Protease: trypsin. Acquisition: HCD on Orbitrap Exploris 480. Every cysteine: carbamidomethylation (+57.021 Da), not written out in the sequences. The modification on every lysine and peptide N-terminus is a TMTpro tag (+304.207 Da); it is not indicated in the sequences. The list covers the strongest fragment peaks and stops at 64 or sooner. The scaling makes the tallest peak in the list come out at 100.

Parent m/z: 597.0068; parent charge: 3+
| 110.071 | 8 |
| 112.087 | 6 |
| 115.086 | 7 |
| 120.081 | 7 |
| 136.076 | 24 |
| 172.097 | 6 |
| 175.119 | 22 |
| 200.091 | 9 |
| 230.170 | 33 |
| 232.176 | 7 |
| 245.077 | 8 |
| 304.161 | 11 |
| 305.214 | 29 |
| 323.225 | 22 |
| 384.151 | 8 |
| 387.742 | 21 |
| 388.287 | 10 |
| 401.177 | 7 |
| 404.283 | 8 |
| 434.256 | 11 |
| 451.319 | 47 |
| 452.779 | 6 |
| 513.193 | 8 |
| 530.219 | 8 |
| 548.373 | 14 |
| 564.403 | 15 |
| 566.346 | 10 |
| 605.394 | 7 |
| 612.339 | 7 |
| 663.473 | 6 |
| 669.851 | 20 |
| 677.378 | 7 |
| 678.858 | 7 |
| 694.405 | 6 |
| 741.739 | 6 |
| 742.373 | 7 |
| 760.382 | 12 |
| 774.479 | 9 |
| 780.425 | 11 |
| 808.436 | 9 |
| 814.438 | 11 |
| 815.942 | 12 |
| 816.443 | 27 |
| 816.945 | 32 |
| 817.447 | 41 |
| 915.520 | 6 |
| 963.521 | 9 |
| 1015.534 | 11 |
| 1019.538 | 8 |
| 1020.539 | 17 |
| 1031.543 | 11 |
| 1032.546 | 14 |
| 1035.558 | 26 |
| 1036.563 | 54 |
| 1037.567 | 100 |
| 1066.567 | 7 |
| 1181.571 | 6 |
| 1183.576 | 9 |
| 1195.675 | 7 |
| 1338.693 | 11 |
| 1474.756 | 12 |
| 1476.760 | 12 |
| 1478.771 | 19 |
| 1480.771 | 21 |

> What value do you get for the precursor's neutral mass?
In daltons, 1787.999, from (m/z − 1.00728) × 3.

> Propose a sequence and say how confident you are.
VRVN(deam)SAYQDK (high, 98%)

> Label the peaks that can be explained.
{"451.32": "y1", "305.21": "whole tag", "136.08": "imm(Y)", "387.74": "b4++", "669.85": "b9++", "1015.53": "y6", "1338.69": "b9", "566.35": "y2", "774.48": "b4", "404.28": "b1", "612.34": "b8++", "677.38": "y3-NH3", "915.52": "b6-NH3", "694.41": "y3", "112.09": "imm(R-NH3)"}